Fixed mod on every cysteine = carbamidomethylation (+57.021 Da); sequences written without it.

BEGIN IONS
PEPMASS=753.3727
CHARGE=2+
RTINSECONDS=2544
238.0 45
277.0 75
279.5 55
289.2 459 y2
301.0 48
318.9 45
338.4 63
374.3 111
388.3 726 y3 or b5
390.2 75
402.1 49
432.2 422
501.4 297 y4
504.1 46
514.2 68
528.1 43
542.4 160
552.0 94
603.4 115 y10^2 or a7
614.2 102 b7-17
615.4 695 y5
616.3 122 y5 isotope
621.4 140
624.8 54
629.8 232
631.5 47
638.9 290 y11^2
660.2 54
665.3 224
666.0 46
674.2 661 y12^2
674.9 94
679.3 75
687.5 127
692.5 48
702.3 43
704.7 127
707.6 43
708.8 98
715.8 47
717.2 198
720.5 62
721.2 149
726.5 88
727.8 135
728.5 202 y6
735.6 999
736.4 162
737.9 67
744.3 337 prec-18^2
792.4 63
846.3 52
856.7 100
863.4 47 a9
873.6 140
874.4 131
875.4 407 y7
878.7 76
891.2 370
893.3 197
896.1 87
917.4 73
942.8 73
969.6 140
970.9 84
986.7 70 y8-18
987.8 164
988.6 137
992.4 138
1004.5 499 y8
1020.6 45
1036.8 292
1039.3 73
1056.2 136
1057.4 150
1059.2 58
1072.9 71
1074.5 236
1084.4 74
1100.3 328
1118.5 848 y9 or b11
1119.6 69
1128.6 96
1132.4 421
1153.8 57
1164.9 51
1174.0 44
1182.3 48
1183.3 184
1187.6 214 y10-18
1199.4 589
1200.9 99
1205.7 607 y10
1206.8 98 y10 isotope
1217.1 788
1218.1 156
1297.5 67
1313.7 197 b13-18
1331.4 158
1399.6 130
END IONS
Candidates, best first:
1) SAAASNEM(+15.99)LNLVNR (99%)
Mods: oxidation on M8; Monoisotopic mass: 1504.7304 Da; Precursor error: +0.3 ppm; Backbone bonds with an ion: 9 of 13; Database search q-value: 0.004; Source protein: Major ampullate spidroin 3B variant 1 (MaSp3B1, A0A8X6QY90); Location: 548-561; Precursor neutral mass: 1504.731 Da; Termini: one end was not made by the enzyme; Order not fixed by the main ion series: S1-A2, S5-N6, L11-V12, N13-R14

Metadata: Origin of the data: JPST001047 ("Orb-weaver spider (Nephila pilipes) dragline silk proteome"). The sample originates from Nephila pilipes. Proteins were cut into peptides with trypsin. The instrument used was LTQ Orbitrap. Fragment masses are of low resolution, good to about 0.5 m/z.